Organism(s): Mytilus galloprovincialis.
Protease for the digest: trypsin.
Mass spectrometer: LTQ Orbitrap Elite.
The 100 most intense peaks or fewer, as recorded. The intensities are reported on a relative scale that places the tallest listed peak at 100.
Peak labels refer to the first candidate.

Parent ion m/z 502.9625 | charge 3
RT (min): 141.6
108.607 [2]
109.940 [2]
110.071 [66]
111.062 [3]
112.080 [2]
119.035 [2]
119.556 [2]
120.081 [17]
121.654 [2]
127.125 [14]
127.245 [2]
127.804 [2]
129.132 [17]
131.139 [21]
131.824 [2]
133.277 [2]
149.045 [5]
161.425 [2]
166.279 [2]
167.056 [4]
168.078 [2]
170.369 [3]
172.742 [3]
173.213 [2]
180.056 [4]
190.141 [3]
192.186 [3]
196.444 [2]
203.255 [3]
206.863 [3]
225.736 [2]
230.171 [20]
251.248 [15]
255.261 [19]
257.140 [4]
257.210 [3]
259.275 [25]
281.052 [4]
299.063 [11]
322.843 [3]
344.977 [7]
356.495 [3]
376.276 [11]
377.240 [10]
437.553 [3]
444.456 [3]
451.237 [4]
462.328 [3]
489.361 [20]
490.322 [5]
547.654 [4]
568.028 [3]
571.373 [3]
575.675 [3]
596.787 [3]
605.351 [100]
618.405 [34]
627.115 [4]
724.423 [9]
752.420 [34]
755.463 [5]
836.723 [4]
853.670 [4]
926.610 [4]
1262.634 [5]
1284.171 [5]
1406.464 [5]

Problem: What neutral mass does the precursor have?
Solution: M = (m/z − 1.00728) × 3 = 1505.866 Da.

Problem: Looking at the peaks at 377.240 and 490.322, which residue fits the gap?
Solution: A residue mass of 113.084, that of leucine or isoleucine (L/I), matches the observed gap of 113.082.

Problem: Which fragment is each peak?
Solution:
| m/z | ion |
|---|---|
| 376.276 | y1 +K[TMT6plex] |
| 489.361 | y2 +L |
| 618.405 | y3 +E |
| 755.463 | y4 +H |
| 377.240 | b1 +[TMT6plex]-F |
| 490.322 | b2 +I |
| 605.351 | b3 +D |
| 752.420 | b4 +F |
| 462.328 | a2 |
| 724.423 | a4 |
| 110.071 | imm H |
| 120.081 | imm F |
| 230.171 | tag ion |
| 127.125 | tag reporter |
| 129.132 | tag reporter |
| 131.139 | tag reporter |

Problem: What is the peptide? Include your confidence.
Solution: [TMT6plex]-FIDFHELK[TMT6plex], probability 99%

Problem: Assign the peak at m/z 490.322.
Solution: m/z 490.322: b2, the first 2 residues (FI), charge 1+.